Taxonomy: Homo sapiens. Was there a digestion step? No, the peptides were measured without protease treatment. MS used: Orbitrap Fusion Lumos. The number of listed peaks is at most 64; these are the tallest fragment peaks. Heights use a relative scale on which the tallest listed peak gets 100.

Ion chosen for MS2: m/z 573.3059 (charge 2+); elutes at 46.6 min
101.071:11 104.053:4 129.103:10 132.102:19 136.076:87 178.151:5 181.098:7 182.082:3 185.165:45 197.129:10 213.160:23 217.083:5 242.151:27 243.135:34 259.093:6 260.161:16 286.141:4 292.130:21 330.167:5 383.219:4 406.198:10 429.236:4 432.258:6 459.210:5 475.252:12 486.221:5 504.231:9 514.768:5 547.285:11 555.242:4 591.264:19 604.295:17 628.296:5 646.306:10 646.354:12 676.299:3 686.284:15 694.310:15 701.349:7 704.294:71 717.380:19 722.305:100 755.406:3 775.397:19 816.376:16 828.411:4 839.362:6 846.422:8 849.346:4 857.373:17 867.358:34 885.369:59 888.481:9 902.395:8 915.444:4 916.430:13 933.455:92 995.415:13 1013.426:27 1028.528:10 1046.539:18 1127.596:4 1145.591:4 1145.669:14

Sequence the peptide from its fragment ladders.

The precursor is at m/z 573.3059, its charge is 2+, and its neutral mass is 1144.597 Da.

Reading from the C-terminal end, the y series starts at water plus a proton (19.018):
y ion 475.252: +456.234 = an unread stretch
y ion 604.295: +129.043 = E
y ion 717.380: +113.085 = L/I
y ion 846.422: +129.042 = E
y ion 933.455: +87.033 = S
y ion 1046.539: +113.084 = L/I
Remaining mass between the last y ion and MH+: 99.07 = V

In the b series, reading runs from the N-terminus and begins at a proton (1.007):
b2 213.160: +212.153 = a gap (could be L/I + V, in either order)
b4 429.236: +216.076 = a gap (could be C + L/I, or D + T, or E + S, in either order)
b ion 1028.528: +599.292 = an unread stretch
What remains between the final b ion and the whole peptide (MH+, less water)? 99.07 = V

From b 1028.528, y 475.252 and the neutral mass: 357.17 = an unread stretch

Combined: VLSELE(357.17 Da)V. These steps give only the mass of each gap. Leu and Ile weigh the same, so both are written L.

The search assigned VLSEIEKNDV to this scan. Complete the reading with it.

The gap of 357.17 is KND, calculated 357.165.
The peptide's calculated mass is 1144.598 Da.

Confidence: 99%
Peak labels: 185.165 a2; 213.160 b2; 330.167 int. LSE; 429.236 b4; 459.210 int. SEIE; 475.252 y4; 514.768 b9^2; 604.295 y5; 717.380 y6; 828.411 y7-18; 846.422 y7; 915.444 y8-18; 916.430 y8-17; 933.455 y8; 1028.528 b9; 1046.539 y9